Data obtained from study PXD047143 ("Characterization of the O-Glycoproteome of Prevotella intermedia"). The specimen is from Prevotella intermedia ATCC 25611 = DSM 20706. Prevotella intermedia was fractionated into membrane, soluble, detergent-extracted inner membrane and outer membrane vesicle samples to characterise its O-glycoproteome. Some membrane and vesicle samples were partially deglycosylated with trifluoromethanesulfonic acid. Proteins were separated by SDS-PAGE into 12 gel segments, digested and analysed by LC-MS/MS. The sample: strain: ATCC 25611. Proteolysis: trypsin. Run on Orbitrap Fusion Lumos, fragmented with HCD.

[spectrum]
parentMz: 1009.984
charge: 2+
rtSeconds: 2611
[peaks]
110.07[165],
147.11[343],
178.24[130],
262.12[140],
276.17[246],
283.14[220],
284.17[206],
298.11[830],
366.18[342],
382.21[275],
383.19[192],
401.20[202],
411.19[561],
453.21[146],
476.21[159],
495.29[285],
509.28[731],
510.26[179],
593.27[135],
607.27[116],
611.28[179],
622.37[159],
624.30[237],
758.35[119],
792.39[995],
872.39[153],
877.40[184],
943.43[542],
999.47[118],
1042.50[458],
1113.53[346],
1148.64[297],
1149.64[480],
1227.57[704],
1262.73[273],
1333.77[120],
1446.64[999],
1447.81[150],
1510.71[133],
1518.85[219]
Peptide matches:
1. DLHSGTFGGAVANPANVLC[Trioxidation]K [fairly high]
Modified residues: trioxidation on C19 | Bond coverage: 14 of 19 | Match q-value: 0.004 | Neutral mass: 2017.953 Da
Fragment assignments:
- imm. H, 110.07
- y(1), 147.11
- internal FGG, 262.12
- internal ANP, 283.14
- y(2), 298.11
- b(3), 366.18
- internal VANP, 382.21
- y(3), 411.19
- b(4), 453.21
- internal PANVL, 495.29
- y(4), 510.26
- b(6)-H2O, 593.27
- y(5)-NH3, 607.27
- b(6), 611.28
- y(5), 624.30
- b(7), 758.35
- y(7), 792.39
- b(9), 872.39
- b(10), 943.43
- b(11), 1042.50
- b(12), 1113.53
- b(13), 1227.57